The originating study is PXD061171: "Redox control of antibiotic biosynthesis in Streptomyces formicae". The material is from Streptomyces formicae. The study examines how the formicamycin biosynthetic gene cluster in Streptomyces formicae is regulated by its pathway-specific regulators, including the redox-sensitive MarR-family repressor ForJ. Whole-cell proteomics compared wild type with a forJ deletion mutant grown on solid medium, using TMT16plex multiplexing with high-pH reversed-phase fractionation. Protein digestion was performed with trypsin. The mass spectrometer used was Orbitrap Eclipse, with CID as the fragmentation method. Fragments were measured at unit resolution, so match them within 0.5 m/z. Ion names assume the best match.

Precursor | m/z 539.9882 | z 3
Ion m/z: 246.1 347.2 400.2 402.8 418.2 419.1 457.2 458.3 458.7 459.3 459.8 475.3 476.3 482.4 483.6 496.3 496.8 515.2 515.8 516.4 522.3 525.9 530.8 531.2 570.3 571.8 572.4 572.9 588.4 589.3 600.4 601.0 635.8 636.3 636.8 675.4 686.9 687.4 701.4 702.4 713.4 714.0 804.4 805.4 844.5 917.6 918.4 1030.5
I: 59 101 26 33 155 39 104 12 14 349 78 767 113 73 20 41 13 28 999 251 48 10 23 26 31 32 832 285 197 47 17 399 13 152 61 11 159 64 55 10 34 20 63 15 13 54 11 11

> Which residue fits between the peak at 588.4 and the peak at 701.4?
Between the peaks lies a gap of 113.0, matching leucine or isoleucine (L/I), for which the residue mass is 113.1.

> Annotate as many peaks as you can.
246.1 is y2 +AR | 347.2 is y3 +T | 418.2 is y4 +A | 475.3 is y5 +G | 588.4 is y6 +L | 701.4 is y7 +L | 675.4 is b4 | 804.4 is b5 +E | 917.6 is b6 +L | 459.3 is b6^2 | 515.8 is b7^2 +L | 572.4 is b8^2 +L | 601.0 is b9^2 +G | 636.3 is b10^2 +A | 686.9 is b11^2 +T | 400.2 is y4-H2O | 457.2 is y5-H2O | 570.3 is y6-H2O | 713.4 is b12-H2O^2 | 419.1 is y4+i | 458.3 is y5-H2O+i | 476.3 is y5+i | 589.3 is y6+i | 702.4 is y7+i | 805.4 is b5+i | 918.4 is b6+i

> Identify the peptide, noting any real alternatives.
[TMTpro]-ADLAELLLGATAR
How sure: almost certain

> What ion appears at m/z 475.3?
The annotation at m/z 475.3 is y5, which stands for the last 5 residues (GATAR), charge 1+.

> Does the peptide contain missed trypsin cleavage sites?
No site was missed.